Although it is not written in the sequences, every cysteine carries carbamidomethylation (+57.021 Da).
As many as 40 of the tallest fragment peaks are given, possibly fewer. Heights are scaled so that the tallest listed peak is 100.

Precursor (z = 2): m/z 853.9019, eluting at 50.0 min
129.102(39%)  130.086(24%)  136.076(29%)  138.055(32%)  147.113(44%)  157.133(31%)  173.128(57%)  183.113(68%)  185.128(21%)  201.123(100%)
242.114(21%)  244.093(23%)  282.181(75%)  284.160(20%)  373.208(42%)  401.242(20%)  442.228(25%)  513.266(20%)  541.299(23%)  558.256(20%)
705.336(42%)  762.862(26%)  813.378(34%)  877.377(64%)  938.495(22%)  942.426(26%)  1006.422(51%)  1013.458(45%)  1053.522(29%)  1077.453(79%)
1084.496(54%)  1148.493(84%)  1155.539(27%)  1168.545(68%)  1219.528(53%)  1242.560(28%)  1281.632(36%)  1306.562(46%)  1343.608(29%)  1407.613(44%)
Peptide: VTVTSAAAEGDFM[Oxidation]TYK (very high)
Modified residues: oxidation on M13 | Formula: C74H115N17O27S | Monoisotopic mass: 1705.7869 Da | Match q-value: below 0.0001 | Observed mass: 1705.789 Da
Peak labels: b2 at 201.123, y10 at 1148.493, y9 at 1077.453, b3-H2O at 282.181, b2-H2O at 183.113, y7 at 877.377, a2 at 173.128, y10-CH4SO at 1084.496, y11 at 1219.528, y8 at 1006.422, y12 at 1306.562, y9-CH4SO at 1013.458, y13 at 1407.613, y1 at 147.113, y5 at 705.336, y1-H2O at 129.102, y7-CH4SO at 813.378, y13-CH4SO at 1343.608, Imm-Y at 136.076, y12-CH4SO at 1242.560, y11-CH4SO at 1155.539, y8-CH4SO at 942.426, y1-NH3 at 130.086, b6-H2O at 541.299, b4 at 401.242, y4 at 558.256

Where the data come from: The sample was obtained from Dicentrarchus labrax. Sample conditions: material: blood serum. The proteins were cleaved with trypsin. Acquisition instrument: Orbitrap Exploris 480.